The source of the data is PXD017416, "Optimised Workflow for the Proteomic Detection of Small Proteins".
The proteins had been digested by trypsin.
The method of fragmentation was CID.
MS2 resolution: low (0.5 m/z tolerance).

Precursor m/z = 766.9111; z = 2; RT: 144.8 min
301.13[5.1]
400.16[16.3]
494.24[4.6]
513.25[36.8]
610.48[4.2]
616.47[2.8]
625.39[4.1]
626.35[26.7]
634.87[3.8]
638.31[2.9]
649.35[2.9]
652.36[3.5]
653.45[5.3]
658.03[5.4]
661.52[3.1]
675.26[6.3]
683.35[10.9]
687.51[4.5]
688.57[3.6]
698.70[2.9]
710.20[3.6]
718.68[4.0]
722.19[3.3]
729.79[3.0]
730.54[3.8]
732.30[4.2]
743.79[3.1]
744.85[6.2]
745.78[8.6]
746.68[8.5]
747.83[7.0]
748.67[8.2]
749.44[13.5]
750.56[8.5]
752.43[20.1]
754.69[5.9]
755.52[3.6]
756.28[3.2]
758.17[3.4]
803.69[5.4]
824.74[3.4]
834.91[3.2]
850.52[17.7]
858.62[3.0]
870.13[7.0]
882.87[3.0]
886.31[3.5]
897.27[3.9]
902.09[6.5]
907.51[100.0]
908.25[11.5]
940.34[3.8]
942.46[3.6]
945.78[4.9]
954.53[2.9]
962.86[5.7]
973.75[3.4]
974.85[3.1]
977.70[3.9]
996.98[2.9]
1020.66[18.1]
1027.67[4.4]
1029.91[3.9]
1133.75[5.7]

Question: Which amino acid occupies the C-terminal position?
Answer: Lysine, i.e. K.

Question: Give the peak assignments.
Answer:
y4	494.24
y5	625.39
y7	850.52
y8	907.51
y9	1020.66
y12 2+	652.36
b3	301.13
b4	400.16
b5	513.25
b6	626.35
b7	683.35
a8	752.43

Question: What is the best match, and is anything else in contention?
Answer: (+43.01)-ADAVLIGPQMSFLK
Est. probability: 90%
Close rivals: nothing close

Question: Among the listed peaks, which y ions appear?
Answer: y4, y5, y7, y8, y9 and y12.

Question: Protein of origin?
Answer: PTS system oligo-beta-mannoside-specific EIIB component (gmuB, O05505), residues 49 to 62.